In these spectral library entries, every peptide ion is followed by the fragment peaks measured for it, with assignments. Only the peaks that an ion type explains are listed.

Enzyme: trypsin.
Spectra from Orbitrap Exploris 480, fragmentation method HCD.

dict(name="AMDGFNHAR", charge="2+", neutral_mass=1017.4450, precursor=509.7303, ms2=[(120.081, 2822, "Imm-F"), (175.090, 8039, "a2"), (175.120, 3288, "y1"), (246.155, 1211, "y2"), (351.178, 1514, "y6^2"), (383.215, 1388, "y3"), (408.690, 1256, "y7^2"), (474.211, 803, "y8^2"), (497.258, 2475, "y4"), (644.325, 1208, "y5"), (701.348, 5532, "y6"), (799.347, 1412, "y7-NH3"), (816.375, 10000, "y7")])
ID confidence: high, 99%

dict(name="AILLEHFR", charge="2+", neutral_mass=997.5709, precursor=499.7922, ms2=[(120.081, 2180, "Imm-F"), (157.134, 10000, "a2"), (175.119, 1461, "y1"), (185.128, 4800, "b2"), (199.180, 1859, "int. IL-CO"), (227.175, 947, "int. IL"), (267.109, 320, "int. EH"), (285.134, 630, "int. HF"), (298.212, 1483, "b3"), (322.188, 886, "y2"), (351.190, 1295, "y5^2"), (407.732, 1610, "y6^2"), (442.223, 449, "y3-NH3"), (459.246, 2805, "y3"), (570.277, 408, "y4-H2O"), (588.289, 4622, "y4"), (684.351, 466, "y5-NH3"), (701.373, 6533, "y5"), (797.431, 418, "y6-NH3"), (814.456, 8662, "y6")])
ID confidence: high, 99%

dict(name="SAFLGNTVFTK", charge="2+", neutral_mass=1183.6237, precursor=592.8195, ms2=[(120.081, 10000, "Imm-F"), (129.102, 3137, "y1-H2O"), (130.086, 991, "y1-NH3"), (131.081, 1495, "a2"), (147.113, 2030, "y1"), (159.076, 1083, "b2"), (248.159, 587, "y2"), (306.145, 1271, "b3"), (395.229, 1169, "y3"), (766.409, 2761, "y7"), (879.493, 1243, "y8")])
ID confidence: high, 99%

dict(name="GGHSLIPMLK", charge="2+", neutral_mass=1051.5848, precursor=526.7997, ms2=[(129.102, 5275, "y1-H2O"), (130.086, 4295, "y1-NH3"), (147.113, 7964, "y1"), (195.088, 800, "int. GH"), (199.180, 1886, "int. LI-CO"), (201.104, 581, "int. PM-CO"), (224.114, 1596, "a3"), (225.097, 873, "int. HS"), (227.175, 1066, "int. LI"), (229.100, 2447, "int. PM"), (234.099, 1985, "b3-H2O"), (242.186, 1511, "y2-H2O"), (252.109, 3496, "b3"), (260.197, 10000, "y2"), (311.145, 531, "a4"), (321.132, 872, "b4-H2O"), (331.686, 2292, "b7^2"), (338.182, 531, "int. HSL"), (339.142, 2054, "b4"), (342.184, 1839, "int. IPM"), (391.239, 643, "y3"), (424.230, 1019, "a5"), (434.214, 2595, "b5-H2O"), (451.267, 1020, "int. HSLI"), (452.225, 3309, "b5"), (460.772, 1117, "y8-H2O^2"), (488.290, 8742, "y4"), (517.792, 976, "prec-H2O^2"), (537.317, 878, "a6"), (547.299, 2089, "b6-H2O"), (565.309, 5026, "b6"), (601.374, 1243, "y5"), (662.369, 662, "b7"), (714.457, 828, "y6"), (775.391, 908, "b8-H2O"), (793.402, 1985, "b8")])
ID confidence: high, 99%

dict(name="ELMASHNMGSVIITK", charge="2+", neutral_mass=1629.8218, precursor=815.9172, ms2=[(129.102, 4485, "y1-H2O"), (130.086, 2071, "y1-NH3"), (147.113, 4982, "y1"), (215.139, 5013, "a2"), (225.098, 792, "int. SH"), (225.124, 814, "b2-H2O"), (230.150, 1989, "y2-H2O"), (243.134, 4347, "b2"), (248.160, 10000, "y2"), (356.163, 1452, "b3-H2O"), (361.245, 4676, "y3"), (374.175, 1538, "b3"), (474.329, 1573, "y4"), (520.716, 886, "b10-H2O^2"), (550.302, 1912, "y10^2"), (570.247, 1020, "b11-H2O^2"), (593.816, 1265, "y11^2"), (629.333, 1078, "y12^2"), (651.289, 1268, "b6-H2O"), (669.302, 1169, "b6"), (694.855, 2301, "y13^2"), (717.454, 1514, "y7"), (783.345, 1466, "b7"), (806.914, 2894, "prec-H2O^2"), (848.484, 1637, "y8"), (914.386, 1346, "b8"), (962.533, 3512, "y9"), (971.403, 862, "b9"), (1040.428, 2669, "b10-H2O"), (1058.437, 2472, "b10"), (1099.594, 2531, "y10"), (1129.517, 769, "a11"), (1139.498, 4308, "b11-H2O"), (1157.508, 4746, "b11"), (1186.625, 2610, "y11"), (1252.582, 1715, "b12-H2O"), (1257.660, 1747, "y12"), (1270.591, 5635, "b12"), (1383.682, 1633, "b13"), (1388.702, 865, "y13")])
ID confidence: high, 99%